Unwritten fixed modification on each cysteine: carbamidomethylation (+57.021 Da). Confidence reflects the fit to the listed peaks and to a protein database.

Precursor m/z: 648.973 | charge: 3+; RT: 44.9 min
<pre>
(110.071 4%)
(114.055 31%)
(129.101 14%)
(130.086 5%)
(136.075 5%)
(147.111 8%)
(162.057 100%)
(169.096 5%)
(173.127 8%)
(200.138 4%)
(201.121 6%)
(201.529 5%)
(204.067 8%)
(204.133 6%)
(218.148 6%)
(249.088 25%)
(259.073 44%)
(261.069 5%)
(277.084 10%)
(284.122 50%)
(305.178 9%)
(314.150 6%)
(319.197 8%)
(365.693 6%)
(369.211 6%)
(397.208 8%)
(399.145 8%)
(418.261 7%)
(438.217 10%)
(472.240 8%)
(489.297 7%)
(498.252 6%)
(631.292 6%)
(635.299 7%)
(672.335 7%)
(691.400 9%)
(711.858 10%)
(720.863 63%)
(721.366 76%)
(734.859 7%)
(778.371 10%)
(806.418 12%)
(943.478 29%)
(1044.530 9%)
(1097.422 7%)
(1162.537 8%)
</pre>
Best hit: [+42.0106]-M[+15.9949]SLDPADLTHDTTGLTAK
Chance of being right: 99%
Modifications: acetylation on the N-terminus and oxidation on M1; Molecular formula: C81H133N21O32S; Bond coverage: 12 of 17; Protein match: Neudesin (NENF, Q9UMX5); Species: Homo sapiens; Residues whose order the peaks leave open: M1-S2, A6-L8, G14-L15
Assignments: y1 at 147.111, y2 at 218.148, y3 at 319.197, y5 at 489.297, y7 at 691.400, y8 at 806.418, y9 at 943.478, y9++ at 472.240, y10 at 1044.530, y13++ at 672.335, y14++ at 720.863, y15++ at 778.371, b2 at 277.084, y1-H2O at 129.101, y1-NH3 at 130.086, y2-H2O at 200.138, y2-NH3 at 201.121, y14-H2O++ at 711.858, b2-H2O at 259.073, a1 at 162.057, a2 at 249.088, internal PA at 169.096, internal DPA at 284.122, internal DPAD at 399.145, internal PADLT at 498.252, imm. H at 110.071, y14++ isotope at 721.366

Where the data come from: Species of origin: Homo sapiens. Enzyme: trypsin. Fragmented using HCD.